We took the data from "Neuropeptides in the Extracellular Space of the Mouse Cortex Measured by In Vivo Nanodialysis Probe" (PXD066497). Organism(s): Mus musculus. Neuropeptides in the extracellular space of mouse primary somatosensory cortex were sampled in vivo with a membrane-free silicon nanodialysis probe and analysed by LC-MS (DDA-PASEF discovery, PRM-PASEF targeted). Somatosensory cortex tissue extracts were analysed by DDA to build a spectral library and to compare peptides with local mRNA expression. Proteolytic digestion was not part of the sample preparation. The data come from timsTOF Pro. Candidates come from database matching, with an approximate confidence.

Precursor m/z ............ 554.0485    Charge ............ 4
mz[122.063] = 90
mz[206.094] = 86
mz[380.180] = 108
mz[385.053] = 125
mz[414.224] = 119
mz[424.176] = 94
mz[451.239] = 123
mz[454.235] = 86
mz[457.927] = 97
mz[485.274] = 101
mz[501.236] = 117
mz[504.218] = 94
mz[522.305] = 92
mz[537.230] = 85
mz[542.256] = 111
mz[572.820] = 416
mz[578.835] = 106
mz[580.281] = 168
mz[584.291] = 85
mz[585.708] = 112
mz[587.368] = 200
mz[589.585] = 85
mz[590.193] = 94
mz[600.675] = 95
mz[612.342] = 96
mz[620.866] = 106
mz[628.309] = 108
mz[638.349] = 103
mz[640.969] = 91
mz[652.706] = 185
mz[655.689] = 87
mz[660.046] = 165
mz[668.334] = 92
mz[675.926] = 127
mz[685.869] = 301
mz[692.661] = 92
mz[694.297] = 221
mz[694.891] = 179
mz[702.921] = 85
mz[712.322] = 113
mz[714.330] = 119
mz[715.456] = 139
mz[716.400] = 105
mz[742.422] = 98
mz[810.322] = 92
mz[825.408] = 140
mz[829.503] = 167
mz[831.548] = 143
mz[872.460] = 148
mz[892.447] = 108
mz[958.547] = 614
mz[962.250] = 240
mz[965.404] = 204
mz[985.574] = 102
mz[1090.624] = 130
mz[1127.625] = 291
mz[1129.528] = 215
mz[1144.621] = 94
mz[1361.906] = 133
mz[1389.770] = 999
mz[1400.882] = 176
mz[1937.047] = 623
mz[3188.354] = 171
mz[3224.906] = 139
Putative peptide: EEGPGKNLPFSVENKWRLL
Probability: 90%
Calculated mass: 2212.1641 Da; Mass error: +0.4 ppm; Share of listed intensity explained: 34%; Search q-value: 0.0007; Protein: Cytochrome c oxidase subunit 7C, mitochondrial (Cox7c, P17665); Position in protein: 20-38; Protein's organism: Mus musculus; Observed mass: 2212.165 Da
Peak labels:
mz,ion
572.820,y9++
580.281,b6-H2O+
587.368,y4+
628.309,b12++
685.869,y11-H2O++
694.891,y11++
712.322,b7+
715.456,y5+
742.422,y12-H2O++
825.408,b8+
829.503,y6+
958.547,y7+
1127.625,y9-NH3+
1937.047,y17-H2O+